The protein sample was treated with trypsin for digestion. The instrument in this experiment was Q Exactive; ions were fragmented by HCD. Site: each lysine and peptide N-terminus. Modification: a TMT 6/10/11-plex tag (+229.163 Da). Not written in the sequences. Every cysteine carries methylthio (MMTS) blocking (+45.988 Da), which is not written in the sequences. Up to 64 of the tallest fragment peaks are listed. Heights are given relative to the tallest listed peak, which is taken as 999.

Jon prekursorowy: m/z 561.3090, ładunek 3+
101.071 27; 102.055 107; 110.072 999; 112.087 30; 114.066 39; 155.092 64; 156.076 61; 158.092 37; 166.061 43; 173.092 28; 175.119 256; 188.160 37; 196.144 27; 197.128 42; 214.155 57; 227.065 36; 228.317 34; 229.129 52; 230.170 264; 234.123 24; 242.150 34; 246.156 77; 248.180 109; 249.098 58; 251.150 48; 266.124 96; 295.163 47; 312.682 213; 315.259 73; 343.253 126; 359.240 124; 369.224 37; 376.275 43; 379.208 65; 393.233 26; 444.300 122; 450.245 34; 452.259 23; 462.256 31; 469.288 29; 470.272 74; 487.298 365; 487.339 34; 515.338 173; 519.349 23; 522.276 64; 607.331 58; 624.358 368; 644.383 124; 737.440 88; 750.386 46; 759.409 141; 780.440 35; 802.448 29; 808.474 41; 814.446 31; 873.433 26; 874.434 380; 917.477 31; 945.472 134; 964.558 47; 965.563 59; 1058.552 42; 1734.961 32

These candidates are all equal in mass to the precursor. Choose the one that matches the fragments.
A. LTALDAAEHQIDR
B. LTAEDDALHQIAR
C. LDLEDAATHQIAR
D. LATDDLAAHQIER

LTAEDDALHQIAR, listed as B. Totals of matched b and y ions: 4 for A, 18 for B, 8 for C and 3 for D.

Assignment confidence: very strong, 99%
Peak labels: 101.071 -> immonium Q, 102.055 -> immonium E, 110.072 -> immonium H, 112.087 -> immonium R-NH3, 158.092 -> y1-NH3, 173.092 -> int. TA, 175.119 -> y1, 214.155 -> int. QI-CO, 229.129 -> y2-NH3, 230.170 -> cleaved tag, 242.150 -> int. QI, 246.156 -> y2, 251.150 -> int. LH, 266.124 -> int. HQ, 312.682 -> y5++, 315.259 -> a1, 343.253 -> b1, 359.240 -> y3, 369.224 -> y6++, 379.208 -> int. LHQ, 444.300 -> b2, 450.245 -> int. ALHQ, 462.256 -> y8++, 469.288 -> y4-H2O, 470.272 -> y4-NH3, 487.298 -> y4, 487.339 -> a3, 515.338 -> b3, 607.331 -> y5-NH3, 624.358 -> y5, 644.383 -> b4, 737.440 -> y6, 759.409 -> b5, 808.474 -> y7, 874.434 -> b6, 917.477 -> a7, 945.472 -> b7, 1058.552 -> b8